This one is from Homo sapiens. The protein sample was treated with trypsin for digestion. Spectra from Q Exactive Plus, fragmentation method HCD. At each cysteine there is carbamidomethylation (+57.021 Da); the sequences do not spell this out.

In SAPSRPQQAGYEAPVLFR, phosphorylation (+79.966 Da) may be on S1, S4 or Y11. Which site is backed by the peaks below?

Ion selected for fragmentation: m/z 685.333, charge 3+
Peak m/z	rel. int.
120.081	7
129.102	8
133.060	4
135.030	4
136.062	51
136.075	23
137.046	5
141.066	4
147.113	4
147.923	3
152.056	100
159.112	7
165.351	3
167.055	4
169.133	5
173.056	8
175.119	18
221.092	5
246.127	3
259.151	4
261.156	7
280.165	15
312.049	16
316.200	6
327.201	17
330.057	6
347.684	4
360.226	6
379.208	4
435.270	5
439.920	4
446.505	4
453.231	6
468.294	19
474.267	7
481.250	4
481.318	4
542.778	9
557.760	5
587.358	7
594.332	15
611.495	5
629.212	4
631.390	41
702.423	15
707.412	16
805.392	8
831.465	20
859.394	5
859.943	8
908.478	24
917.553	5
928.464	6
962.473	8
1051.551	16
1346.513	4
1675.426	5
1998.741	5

What is seen for y15++ at 859.943 and y16++ at 908.478 fits S1 and does not fit S4. Evidence: y15++ at 859.943, y16++ at 908.478 and y9+ at 1051.551. Fits S1. Does not fit Y11. The modification is assigned to S1: S[Phospho]APSRPQQAGYEAPVLFR.

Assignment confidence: 0.99
Peak identities:
ion	m/z
y5+	631.390
y16++	908.478
immonium Y	136.075
y7+	831.465
y1+	175.119
y9+	1051.551
y6+	702.423
b10-H3PO4+	962.473
y15++	859.943
immonium F	120.081
int. VLF	360.226
b9-H3PO4++	453.231
y5++	316.200
y3+	435.270
b2-H3PO4+	141.066
b5-H3PO4+	481.250